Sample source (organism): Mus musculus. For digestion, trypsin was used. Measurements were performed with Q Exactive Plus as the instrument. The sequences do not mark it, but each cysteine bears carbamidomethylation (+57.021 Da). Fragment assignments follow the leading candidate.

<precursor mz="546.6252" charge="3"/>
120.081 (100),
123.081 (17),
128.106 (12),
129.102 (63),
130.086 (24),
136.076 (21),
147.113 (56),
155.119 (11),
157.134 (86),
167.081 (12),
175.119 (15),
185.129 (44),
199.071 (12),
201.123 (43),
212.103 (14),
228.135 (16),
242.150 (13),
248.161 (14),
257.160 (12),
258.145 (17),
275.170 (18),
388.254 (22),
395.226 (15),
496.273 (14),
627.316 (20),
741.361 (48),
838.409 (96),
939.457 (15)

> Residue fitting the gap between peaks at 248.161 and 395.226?
Gap 147.065: phenylalanine (F), residue mass 147.068.

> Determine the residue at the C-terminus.
Lysine, i.e. K.

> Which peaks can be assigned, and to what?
[(147.113, "y1 +K"), (248.161, "y2 +T"), (395.226, "y3 +F"), (496.273, "y4 +T"), (627.316, "y5 +M"), (741.361, "y6 +N"), (838.409, "y7 +P"), (939.457, "y8 +T"), (185.129, "b2 +AI"), (129.102, "y1-H2O"), (130.086, "y1-NH3"), (157.134, "a2"), (201.123, "TV internal"), (212.103, "PN internal"), (228.135, "IN internal"), (120.081, "imm. F")]

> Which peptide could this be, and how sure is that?
AIINSTVTPNMTFTK
Assignment confidence: confident, 99%

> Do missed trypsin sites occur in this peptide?
Count: 0.